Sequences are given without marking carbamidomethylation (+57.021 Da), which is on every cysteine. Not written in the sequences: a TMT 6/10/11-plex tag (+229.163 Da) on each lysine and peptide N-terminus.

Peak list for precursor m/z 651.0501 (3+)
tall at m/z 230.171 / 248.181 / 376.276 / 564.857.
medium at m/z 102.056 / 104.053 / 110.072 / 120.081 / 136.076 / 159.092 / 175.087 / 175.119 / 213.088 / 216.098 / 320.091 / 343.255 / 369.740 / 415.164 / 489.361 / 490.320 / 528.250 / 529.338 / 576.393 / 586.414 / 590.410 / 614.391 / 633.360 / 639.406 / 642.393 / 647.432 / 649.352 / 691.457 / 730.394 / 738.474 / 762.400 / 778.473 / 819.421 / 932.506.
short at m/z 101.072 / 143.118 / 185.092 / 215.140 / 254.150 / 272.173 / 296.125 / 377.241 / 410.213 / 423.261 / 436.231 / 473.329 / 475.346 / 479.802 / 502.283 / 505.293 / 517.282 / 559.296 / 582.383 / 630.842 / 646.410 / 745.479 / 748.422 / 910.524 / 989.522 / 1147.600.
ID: FQQEGITNITTLK
Confidence in the match: very high, 99%
Mods: only the fixed ones | Calculated monoisotopic mass: 1950.1192 Da | Protein match: Spectrin alpha chain, non-erythrocytic 1 (SPTAN1, I3JZ89) | Residues: 2027-2039 | Species: Oreochromis niloticus
Peak labels: 101.07: imm Q, 102.06: imm E, 120.08: imm F, 230.17: cleaved tag, 376.28: y1, 377.24: b1, 489.36: y2, 505.29: b2, 590.41: y3, 633.36: b3, 691.46: y4, 762.40: b4, 819.42: b5, 932.51: b6, 1147.60: b8

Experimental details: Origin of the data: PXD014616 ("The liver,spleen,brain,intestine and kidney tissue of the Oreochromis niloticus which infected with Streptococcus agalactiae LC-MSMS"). The biological source of the sample is Oreochromis niloticus niloticus. Sample conditions: fraction: 5. The peptides come from proteins digested with trypsin. Mass spectrometer: Q Exactive. Fragmentation method: HCD.